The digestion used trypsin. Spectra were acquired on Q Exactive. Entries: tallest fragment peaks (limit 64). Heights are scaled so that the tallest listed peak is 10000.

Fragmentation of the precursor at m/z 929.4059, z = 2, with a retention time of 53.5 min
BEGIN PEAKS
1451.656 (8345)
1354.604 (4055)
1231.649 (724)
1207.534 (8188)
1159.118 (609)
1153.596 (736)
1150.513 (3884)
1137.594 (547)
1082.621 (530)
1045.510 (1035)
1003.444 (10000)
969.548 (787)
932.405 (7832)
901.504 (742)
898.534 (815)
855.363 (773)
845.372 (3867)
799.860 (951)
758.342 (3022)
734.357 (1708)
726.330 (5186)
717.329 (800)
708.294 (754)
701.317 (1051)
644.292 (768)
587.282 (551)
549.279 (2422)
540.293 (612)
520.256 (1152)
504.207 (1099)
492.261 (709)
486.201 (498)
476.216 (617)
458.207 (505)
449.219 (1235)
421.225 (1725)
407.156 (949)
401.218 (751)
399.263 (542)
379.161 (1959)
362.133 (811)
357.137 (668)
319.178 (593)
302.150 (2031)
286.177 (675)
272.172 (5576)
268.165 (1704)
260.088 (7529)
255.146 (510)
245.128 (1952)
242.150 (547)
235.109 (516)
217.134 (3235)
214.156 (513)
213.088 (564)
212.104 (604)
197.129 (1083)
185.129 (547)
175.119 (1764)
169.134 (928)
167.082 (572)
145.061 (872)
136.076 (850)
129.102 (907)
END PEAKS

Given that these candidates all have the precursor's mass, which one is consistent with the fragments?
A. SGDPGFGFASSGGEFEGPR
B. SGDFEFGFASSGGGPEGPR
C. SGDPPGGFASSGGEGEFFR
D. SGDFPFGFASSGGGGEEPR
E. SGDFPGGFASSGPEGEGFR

D, sequence SGDFPFGFASSGGGGEEPR. Matched b and y ions stand at 7 for A, 8 for B, 5 for C, 22 for D and 9 for E.

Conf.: 99%
Annotation: b2 at 145.061; y1 at 175.119; int FP-CO at 217.134; int FP at 245.128; y2-NH3 at 255.146; b3 at 260.088; y2 at 272.172; int PFG at 302.150; a4 at 379.161; y3 at 401.218; b4 at 407.156; int FPFG at 449.219; a5 at 476.216; b5-H2O at 486.201; b5 at 504.207; int PFGFA at 520.256; y5 at 587.282; y6 at 644.292; y7 at 701.317; b7 at 708.294; y15-H2O++ at 717.329; y15++ at 726.330; y8 at 758.342; y16++ at 799.860; y9 at 845.372; b8 at 855.363; y10 at 932.405; y11 at 1003.444; y12 at 1150.513; y13 at 1207.534; y14 at 1354.604; y15 at 1451.656